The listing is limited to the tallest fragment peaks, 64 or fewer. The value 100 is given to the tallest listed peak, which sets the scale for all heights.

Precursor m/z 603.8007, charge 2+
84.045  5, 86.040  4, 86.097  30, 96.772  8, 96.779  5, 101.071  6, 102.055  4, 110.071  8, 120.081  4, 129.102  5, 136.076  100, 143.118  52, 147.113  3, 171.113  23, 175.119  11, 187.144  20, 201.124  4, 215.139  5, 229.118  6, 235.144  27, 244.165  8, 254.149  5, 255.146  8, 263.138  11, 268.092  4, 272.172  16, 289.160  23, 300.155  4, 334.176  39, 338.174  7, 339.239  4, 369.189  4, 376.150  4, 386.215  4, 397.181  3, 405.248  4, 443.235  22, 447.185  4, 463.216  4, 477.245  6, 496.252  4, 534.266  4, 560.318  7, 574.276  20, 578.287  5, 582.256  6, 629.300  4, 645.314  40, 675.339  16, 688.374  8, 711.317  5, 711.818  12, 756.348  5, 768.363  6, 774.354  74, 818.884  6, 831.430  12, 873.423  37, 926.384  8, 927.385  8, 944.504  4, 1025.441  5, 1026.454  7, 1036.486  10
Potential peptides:
#1 GLYVEAMGNPR (very high, 99%)
Chemical formula: C52H83N15O16S; Matched intensity: 68%; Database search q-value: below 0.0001; Residues the ladder does not order: G1-L2
Marked peaks: 84.045 is immonium E-H2O; 86.097 is immonium L/I; 102.055 is immonium E; 136.076 is immonium Y; 143.118 is a_2; 171.113 is b_2; 175.119 is y_1; 201.124 is int(VE-CO); 229.118 is int(VE); 235.144 is int(YV-CO); 255.146 is y_2-NH3; 263.138 is int(YV); 272.172 is y_2; 300.155 is int(VEA); 334.176 is b_3; 369.189 is y_3-NH3; 386.215 is y_3; 443.235 is y_4; 463.216 is int(YVEA); 574.276 is y_5; 645.314 is y_6; 756.348 is y_7-H2O; 774.354 is y_7; 873.423 is y_8; 1036.486 is y_9

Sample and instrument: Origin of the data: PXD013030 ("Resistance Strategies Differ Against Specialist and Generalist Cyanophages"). Recorded for this sample: organism: Synechococcus; treatment: cyanophage infection. Proteins were cut into peptides with trypsin. Peptides were fragmented with HCD and the spectra were recorded on Q Exactive.